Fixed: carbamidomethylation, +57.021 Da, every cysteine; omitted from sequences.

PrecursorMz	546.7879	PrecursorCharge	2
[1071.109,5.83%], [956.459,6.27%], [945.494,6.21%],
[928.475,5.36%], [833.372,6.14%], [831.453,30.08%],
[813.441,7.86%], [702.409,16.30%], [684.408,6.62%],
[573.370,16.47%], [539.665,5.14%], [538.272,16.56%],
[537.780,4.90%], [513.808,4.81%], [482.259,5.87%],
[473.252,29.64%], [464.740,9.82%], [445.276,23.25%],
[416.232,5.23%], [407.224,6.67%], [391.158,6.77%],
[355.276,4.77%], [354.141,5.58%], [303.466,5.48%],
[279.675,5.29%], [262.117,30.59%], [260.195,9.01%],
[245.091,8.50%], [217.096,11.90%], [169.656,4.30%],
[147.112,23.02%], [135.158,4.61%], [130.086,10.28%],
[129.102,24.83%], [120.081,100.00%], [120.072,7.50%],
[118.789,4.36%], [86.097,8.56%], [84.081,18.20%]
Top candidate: FNEEKGQLK - 99%
Formula: C48H77N13O16; Backbone bonds with an ion: 7 of 8; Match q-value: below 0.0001; Neutral mass: 1091.561 Da
Fragment matches:
m/z 120.081: F immonium
m/z 262.117: b2
m/z 831.453: y7
m/z 473.252: y8++
m/z 129.102: y1-H2O
m/z 445.276: y4
m/z 147.112: y1
m/z 84.081: K-NH3 immonium
m/z 538.272: precursor-NH3++
m/z 573.370: y5
m/z 702.409: y6
m/z 130.086: y1-NH3
m/z 464.740: y8-NH3++
m/z 260.195: y2
m/z 86.097: L/I immonium
m/z 245.091: b2-NH3
m/z 813.441: y7-H2O
m/z 391.158: b3
m/z 407.224: y7-H2O++
m/z 684.408: y6-H2O
m/z 945.494: y8
m/z 833.372: b7
m/z 928.475: y8-NH3
m/z 416.232: y7++
m/z 537.780: precursor-H2O++

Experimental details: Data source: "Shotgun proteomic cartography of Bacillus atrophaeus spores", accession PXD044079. Material from Bacillus atrophaeus ATCC 9372 was analysed. The sample: strain: ATCC 9372; material: spores; extract: SDS-PAGE single band, trypsin digest. Protease: trypsin. Instrument: Q Exactive HF.